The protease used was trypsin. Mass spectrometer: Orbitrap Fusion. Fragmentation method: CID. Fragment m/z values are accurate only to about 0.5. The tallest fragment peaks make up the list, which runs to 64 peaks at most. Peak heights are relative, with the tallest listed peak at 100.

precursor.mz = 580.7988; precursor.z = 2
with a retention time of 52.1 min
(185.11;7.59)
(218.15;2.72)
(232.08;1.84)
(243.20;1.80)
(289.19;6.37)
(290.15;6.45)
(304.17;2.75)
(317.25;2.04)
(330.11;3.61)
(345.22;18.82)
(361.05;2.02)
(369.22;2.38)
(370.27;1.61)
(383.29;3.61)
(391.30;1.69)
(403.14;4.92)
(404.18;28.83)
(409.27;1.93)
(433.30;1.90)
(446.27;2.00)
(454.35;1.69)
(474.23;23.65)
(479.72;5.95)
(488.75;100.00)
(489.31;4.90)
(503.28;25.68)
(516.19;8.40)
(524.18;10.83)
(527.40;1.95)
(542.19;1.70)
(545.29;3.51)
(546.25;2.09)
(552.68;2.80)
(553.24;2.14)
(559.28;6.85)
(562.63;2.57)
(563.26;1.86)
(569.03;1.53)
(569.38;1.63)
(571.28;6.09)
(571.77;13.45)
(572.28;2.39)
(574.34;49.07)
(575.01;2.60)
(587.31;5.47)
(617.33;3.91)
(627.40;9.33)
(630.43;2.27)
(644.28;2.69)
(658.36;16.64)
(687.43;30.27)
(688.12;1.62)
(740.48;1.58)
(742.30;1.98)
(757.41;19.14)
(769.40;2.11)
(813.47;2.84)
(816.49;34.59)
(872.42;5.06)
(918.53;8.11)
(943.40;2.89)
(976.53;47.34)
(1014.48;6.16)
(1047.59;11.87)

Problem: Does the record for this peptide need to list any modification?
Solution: Yes, the peptide bears carbamidomethylation on C3.

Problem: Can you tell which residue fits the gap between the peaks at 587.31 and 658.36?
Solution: A gap of 71.05 fits alanine (A), residue mass 71.04.

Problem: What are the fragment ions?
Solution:
218.15,y2 +AK
289.19,y3 +A
404.18,y4 +D
503.28,y5 +V
574.34,y6 +A
687.43,y7 +L
816.49,y8 +E
976.53,y9 +C[Carbamidomethyl]
488.75,y9(2+)
1047.59,y10 +A
524.18,y10(2+)
185.11,b2 +IA
345.22,b3 +C[Carbamidomethyl]
474.23,b4 +E
587.31,b5 +L
658.36,b6 +A
757.41,b7 +V
872.42,b8 +D
943.40,b9 +A
1014.48,b10 +A
317.25,a3
446.27,a4
559.28,a5
630.43,a6
571.77,p-18(2+)

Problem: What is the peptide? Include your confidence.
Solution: IAC[Carbamidomethyl]ELAVDAAK
Est. probability: 0.99

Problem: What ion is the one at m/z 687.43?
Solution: That peak, m/z 687.43, is y7: the last 7 residues (LAVDAAK), charge 1+.

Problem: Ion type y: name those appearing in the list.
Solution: y2, y3, y4, y5, y6, y7, y8, y9 and y10.

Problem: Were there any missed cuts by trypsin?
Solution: None present.